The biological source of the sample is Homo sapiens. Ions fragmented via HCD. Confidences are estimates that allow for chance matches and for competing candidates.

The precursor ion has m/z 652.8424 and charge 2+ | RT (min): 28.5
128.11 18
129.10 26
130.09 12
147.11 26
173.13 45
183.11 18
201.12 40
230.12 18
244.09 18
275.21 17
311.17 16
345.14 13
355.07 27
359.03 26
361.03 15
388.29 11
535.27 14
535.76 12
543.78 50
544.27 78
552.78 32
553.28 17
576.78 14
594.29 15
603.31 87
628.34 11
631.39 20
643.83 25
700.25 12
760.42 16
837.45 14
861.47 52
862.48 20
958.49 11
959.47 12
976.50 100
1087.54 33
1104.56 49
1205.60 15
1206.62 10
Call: VTQDTENELKK (very high)
PTMs: none
Calculated mass: 1303.6620 Da
Mass error: +6.3 ppm
Bonds covered: 9 of 10
Precursor neutral mass: 1303.670 Da
Assignments:
129.10  y1-H2O
130.09  y1-NH3
147.11  y1
173.13  a2
183.11  b2-H2O
201.12  b2
230.12  internal TQ
244.09  internal QD
275.21  y2
311.17  b3-H2O
345.14  internal TQD
388.29  y3
543.78  y9-H2O++
544.27  y9-NH3++
552.78  y9++
603.31  y10++
631.39  y5
643.83  precursor-H2O++
760.42  y6
861.47  y7
958.49  y8-H2O
959.47  y8-NH3
976.50  y8
1087.54  y9-NH3
1104.56  y9
1205.60  y10